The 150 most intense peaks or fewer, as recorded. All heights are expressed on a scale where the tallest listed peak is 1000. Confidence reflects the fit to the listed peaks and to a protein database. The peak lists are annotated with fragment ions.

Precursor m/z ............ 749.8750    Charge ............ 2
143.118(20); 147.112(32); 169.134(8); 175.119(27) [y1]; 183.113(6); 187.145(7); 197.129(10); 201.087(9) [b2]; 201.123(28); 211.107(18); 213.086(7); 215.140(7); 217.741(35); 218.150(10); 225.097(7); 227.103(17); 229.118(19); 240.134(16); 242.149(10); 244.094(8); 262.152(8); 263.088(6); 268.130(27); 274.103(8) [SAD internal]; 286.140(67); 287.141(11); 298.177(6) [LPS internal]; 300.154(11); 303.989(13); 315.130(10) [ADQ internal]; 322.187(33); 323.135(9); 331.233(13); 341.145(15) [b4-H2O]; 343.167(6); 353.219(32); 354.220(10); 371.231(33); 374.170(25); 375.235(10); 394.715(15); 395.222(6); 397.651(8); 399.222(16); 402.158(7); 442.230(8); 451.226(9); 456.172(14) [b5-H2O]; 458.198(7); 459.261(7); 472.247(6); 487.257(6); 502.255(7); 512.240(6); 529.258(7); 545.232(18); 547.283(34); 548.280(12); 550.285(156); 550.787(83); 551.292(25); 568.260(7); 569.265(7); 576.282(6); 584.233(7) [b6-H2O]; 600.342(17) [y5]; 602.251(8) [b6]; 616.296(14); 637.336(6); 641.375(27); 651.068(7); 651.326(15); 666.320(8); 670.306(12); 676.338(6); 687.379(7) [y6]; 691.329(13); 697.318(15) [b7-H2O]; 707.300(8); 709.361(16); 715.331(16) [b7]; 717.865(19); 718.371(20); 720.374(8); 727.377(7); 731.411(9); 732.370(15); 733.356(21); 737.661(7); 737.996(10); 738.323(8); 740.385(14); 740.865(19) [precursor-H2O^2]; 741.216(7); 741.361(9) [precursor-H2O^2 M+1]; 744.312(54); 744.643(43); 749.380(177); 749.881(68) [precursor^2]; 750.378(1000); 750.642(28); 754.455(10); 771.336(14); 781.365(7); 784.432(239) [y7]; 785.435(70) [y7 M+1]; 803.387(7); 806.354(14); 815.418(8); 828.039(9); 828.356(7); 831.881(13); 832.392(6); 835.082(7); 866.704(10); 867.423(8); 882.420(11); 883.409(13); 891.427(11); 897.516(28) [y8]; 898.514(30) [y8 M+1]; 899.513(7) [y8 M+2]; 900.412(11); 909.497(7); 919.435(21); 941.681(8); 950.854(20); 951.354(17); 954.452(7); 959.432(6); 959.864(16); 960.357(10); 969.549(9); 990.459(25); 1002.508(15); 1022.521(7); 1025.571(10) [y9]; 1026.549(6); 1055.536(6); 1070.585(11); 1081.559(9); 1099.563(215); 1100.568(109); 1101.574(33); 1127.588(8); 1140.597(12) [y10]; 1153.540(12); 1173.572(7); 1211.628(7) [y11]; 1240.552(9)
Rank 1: EASADQLPSPSQLR, 90%
Modified residues: none
Molecular formula: C62H103N19O24
Mass error: -4.6 ppm
Cleavages seen: 9 of 13
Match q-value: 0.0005
Source protein: 1-phosphatidylinositol 4,5-bisphosphate phosphodiesterase gamma (PLCG2, A0AAA9S613)
Species: Bos taurus
Observed mass: 1497.735 Da
Order not shown by the fragments: E1-A2, P10-L13

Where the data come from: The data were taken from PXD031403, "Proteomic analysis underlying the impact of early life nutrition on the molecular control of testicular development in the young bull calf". The sample was prepared from Bos taurus. Digestion of the proteins employed trypsin. Mass spectrometer: Q Exactive. Fragmentation method: HCD.